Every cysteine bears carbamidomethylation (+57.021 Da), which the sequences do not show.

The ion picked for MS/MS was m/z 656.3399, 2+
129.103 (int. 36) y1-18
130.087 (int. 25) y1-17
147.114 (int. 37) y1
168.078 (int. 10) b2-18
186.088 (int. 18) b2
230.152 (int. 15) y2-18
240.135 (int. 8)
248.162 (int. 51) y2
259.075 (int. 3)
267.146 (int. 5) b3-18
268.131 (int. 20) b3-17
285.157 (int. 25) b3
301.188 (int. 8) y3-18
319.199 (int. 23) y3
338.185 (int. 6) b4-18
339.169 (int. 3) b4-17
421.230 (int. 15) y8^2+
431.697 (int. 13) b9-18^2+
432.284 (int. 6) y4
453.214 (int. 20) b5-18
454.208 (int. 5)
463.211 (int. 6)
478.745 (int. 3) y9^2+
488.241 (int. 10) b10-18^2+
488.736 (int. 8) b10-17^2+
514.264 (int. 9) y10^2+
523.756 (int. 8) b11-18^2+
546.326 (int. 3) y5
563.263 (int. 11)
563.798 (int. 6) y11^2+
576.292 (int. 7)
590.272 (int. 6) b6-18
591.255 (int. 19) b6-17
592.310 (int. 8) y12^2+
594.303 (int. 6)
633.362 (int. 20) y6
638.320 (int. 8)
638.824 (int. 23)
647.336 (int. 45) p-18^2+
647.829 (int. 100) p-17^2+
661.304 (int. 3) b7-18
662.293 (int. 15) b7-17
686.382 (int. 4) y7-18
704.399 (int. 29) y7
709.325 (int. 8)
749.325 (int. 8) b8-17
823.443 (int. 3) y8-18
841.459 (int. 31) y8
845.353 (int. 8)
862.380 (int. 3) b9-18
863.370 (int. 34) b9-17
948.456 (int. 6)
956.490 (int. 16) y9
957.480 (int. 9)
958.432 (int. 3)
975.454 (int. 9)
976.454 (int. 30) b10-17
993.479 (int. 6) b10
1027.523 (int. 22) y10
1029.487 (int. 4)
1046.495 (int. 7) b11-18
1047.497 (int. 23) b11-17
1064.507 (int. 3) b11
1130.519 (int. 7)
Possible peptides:
1. QGVADHASNLATK - almost certain, 99%
Formula: C54H90N18O20
Calculated monoisotopic mass: 1310.6579 Da
Precursor mass error: +5.6 ppm
Matched intensity: 86%
Bond coverage: 12 of 12
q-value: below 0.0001
Precursor neutral mass: 1310.665 Da
Residues whose order the peaks leave open: none

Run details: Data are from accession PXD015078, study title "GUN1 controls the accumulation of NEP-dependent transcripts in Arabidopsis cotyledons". The material is from Arabidopsis thaliana. Sample conditions: strain: Col-0; genotype: wild type; material: seedlings (cotyledons); treatment: lincomycin; time: 6 days after sowing; extract: soluble protein fraction. Enzyme: trypsin. The measurements were made on Q Exactive.